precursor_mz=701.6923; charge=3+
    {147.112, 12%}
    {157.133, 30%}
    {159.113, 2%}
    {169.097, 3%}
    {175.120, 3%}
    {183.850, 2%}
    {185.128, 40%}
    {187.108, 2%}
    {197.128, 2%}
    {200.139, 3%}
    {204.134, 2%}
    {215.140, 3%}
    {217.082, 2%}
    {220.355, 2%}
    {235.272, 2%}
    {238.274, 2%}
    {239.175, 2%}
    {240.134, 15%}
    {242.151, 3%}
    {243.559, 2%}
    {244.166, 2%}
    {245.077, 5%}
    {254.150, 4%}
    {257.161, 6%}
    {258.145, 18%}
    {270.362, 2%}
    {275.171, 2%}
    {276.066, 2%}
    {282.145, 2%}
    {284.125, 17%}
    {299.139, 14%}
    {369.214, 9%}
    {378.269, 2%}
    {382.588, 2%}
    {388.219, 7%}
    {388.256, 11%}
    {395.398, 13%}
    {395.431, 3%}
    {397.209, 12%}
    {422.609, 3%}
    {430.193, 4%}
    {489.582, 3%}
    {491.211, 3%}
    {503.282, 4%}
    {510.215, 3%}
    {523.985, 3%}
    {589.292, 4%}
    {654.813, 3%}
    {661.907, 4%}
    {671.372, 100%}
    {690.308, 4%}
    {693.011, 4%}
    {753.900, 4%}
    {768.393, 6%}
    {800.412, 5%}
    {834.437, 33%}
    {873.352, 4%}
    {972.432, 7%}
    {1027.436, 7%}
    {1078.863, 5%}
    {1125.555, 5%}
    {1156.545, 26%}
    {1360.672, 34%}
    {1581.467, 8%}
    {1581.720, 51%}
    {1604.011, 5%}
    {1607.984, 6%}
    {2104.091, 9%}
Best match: LAVSDEKPSDNIYPADIQK
Match confidence: 99%
Elemental formula: C92H147N23O33
Theoretical neutral mass: 2102.0532 Da
Mass error: +0.9 ppm
Intensity explained: 59%
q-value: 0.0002
Neutral mass: 2102.055 Da
Interpreted peaks:
- y1, 147.11
- a2, 157.13
- int(VS-CO), 159.11
- int(PA), 169.10
- b2, 185.13
- int(VS), 187.11
- int(DE-CO), 217.08
- int(IQ), 242.15
- int(DE), 245.08
- y2-H2O, 257.16
- y2-NH3, 258.15
- y2, 275.17
- int(PAD), 284.13
- y3, 388.26
- int(PADI), 397.21
- int(SDNI), 430.19
- y4, 503.28
- y6, 671.37
- int(PSDNIY), 690.31
- y7, 834.44
- b11, 1156.55
- y12, 1360.67

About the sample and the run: The biological material was derived from Schistosoma mansoni. The proteins had been digested by trypsin.